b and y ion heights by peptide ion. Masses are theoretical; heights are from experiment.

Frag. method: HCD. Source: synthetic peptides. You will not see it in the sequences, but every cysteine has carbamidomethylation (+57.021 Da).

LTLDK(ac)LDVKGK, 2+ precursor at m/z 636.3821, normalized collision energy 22
147.113(10)[y1] 204.134(28)[y2] 215.139(26)[b2] 332.229(17)[y3] 431.298(22)[y4] 443.250(21)[b4] 472.774(7)[y8(2+)] 529.316(100)[y9(2+)] 546.325(20)[y5] 579.840(51)[y10(2+)]
613.356(11)[b5] 659.409(23)[y6] 726.440(10)[b6] 829.514(25)[y7] 841.467(20)[b7] 940.535(15)[b8] 944.541(36)[y8] 1057.625(39)[y9] 1068.630(11)[b9] 1125.651(11)[b10]

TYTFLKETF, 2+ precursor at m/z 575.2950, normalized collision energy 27
166.086(27)[y1] 265.118(50)[b2] 267.134(10)[y2] 366.166(12)[b3] 392.716(1)[y6(2+)] 396.177(2)[y3] 443.239(3)[y7(2+)] 492.755(2)[b8(2+)] 513.234(2)[b4] 524.271(24)[y4]
524.771(1)[y8(2+)] 626.318(3)[b5] 637.356(29)[y5] 784.424(30)[y6] 883.456(9)[b7] 885.472(100)[y7] 984.504(10)[b8] 1048.535(3)[y8]

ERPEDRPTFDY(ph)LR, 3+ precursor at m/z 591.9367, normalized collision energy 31
175.119(24)[y1] 286.151(20)[b2] 392.191(29)[b6(2+)] 491.241(10)[b8(2+)] 496.218(5)[y7(2+)] 512.246(13)[b4] 531.233(30)[y3] 564.775(5)[b9(2+)] 574.268(37)[y8(2+)] 622.289(42)[b10(2+)]
627.273(16)[b5] 631.782(35)[y9(2+)] 646.260(14)[y4] 743.804(20)[b11(2+)] 744.830(100)[y11(2+)] 793.328(19)[y5] 800.346(14)[b12(2+)] 894.376(3)[y6] 991.428(22)[y7]

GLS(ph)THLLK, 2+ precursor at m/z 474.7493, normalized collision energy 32
147.113(100)[y1] 171.113(21)[b2] 255.674(2)[y4(2+)] 260.197(62)[y2] 306.197(3)[y5(2+)] 338.111(3)[b3] 373.281(36)[y3] 510.340(31)[y4] 576.218(7)[b5] 611.388(47)[y5]
689.302(4)[b6] 778.386(21)[y6]